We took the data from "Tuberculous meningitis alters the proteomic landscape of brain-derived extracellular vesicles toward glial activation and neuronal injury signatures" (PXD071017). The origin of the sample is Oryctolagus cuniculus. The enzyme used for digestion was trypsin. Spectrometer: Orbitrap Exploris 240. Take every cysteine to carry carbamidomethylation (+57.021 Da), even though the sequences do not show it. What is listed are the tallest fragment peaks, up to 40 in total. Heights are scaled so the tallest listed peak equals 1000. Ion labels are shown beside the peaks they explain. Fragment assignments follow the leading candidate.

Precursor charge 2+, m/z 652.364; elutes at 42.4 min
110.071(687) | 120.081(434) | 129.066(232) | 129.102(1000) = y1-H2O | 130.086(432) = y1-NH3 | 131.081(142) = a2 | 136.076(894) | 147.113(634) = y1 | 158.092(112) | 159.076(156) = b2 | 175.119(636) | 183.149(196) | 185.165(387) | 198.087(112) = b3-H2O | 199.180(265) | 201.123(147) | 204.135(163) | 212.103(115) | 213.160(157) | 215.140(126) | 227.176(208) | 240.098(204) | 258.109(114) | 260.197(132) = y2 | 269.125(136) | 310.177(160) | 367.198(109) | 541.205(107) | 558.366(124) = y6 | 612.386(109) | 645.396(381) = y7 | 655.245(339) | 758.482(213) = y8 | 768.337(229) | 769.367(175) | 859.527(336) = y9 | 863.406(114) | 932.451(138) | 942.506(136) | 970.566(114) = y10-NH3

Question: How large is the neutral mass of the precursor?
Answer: 1302.713 Da, obtained as 2 × (m/z − 1.00728).

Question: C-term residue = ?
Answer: Lysine, written K.

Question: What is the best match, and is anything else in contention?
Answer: {"ASGTQTLSGAGLLK": "99%"}

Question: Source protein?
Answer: Sorting nexin-1 (SNX1, A0A5F9CIF2), residues 273 to 286.

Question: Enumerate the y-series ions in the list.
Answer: y1, y2, y6, y7, y8 and y9.

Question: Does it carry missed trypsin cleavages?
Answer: None.